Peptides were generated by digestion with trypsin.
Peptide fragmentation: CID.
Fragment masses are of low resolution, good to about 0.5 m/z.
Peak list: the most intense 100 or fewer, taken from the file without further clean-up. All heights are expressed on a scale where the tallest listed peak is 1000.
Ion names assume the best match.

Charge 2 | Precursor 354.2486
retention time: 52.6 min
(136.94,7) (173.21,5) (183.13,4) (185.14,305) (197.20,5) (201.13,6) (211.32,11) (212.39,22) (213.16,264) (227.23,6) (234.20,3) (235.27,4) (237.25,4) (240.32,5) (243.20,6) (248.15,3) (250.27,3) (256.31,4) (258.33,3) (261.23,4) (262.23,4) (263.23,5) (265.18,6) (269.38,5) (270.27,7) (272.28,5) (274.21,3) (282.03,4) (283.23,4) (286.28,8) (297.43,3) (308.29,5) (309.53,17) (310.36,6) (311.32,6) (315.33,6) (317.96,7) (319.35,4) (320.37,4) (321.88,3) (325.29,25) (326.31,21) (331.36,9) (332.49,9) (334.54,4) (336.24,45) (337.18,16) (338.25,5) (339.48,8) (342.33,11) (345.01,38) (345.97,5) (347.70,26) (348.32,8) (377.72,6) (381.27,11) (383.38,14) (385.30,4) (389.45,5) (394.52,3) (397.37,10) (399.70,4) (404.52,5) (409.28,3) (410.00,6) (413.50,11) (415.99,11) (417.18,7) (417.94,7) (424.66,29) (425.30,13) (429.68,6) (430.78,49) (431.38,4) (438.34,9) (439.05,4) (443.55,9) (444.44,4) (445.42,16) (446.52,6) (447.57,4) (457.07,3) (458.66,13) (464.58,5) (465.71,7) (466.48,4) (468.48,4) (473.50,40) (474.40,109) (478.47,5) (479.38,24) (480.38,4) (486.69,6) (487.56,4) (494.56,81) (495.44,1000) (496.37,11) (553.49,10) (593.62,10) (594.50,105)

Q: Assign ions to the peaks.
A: 185.14 = a2+, 212.39 = y2+, 213.16 = b2+, 325.29 = y3+, 479.38 = b5-NH3+, 480.38 = b5-NH3+ isotope, 495.44 = y5+, 496.37 = y5+ isotope, 594.50 = y6+

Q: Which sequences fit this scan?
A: {"IVGLIGK(+8.01)": "95%"}